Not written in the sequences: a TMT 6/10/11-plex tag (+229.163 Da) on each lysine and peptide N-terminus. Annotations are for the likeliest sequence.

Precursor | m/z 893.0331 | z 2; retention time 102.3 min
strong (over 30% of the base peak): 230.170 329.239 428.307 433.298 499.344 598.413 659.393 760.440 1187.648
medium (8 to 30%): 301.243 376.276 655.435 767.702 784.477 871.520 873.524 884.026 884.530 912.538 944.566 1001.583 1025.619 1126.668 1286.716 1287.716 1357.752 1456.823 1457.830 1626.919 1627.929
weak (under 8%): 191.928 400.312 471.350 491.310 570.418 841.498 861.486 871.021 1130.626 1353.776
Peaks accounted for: 376.28 is y1, 433.30 is y2, 659.39 is y4, 760.44 is y5, 873.52 is y6, 944.57 is y7, 1001.58 is y8, 1130.63 is y9, 1187.65 is y10, 1286.72 is y11, 1357.75 is y12, 1456.82 is y13, 329.24 is b1, 428.31 is b2, 499.34 is b3, 598.41 is b4, 655.44 is b5, 784.48 is b6, 841.50 is b7, 912.54 is b8, 1025.62 is b9, 1126.67 is b10, 301.24 is a1, 400.31 is a2, 471.35 is a3, 570.42 is a4, 884.03 is precursor-H2O++, 230.17 is tag ion, 884.53 is precursor-H2O++ isotope, 1287.72 is y11 isotope, 1457.83 is y13 isotope
Interpretation: VVAVGEGALTPEGK - 0.99
PTMs: only the fixed ones; Molecular formula: C74[13C]8H139N17[15N]2O24; Calculated mass: 1784.0449 Da; Share of listed intensity explained: 90%; Bonds covered: 12 of 13; Precursor neutral mass: 1784.052 Da; Residues whose order the peaks leave open: P11-E12

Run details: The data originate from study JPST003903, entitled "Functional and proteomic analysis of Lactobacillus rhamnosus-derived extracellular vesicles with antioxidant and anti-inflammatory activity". The sample derives from Lacticaseibacillus rhamnosus. The study compares the proteomes of naturally secreted extracellular vesicles (EVs) and artificially generated cell-derived vesicles (CDVs) from a water kefir isolate of Lactobacillus rhamnosus. The vesicle types were also compared in antioxidant and anti-inflammatory cell assays. Six samples were TMT 6-plex labelled and pooled into one LC-MS/MS run. Conditions of this sample: strain: BS-Pro-8 (KCTC 15876BP); material: bacterial vesicles (extracellular vesicles and cell-derived vesicles, pooled); method: TMT 6-plex, nano-LC C18, Orbitrap Exploris 480; tmt channels: extracellular vesicles and cell-derived vesicles. The enzyme used for digestion was trypsin. Fragmentation was done with HCD.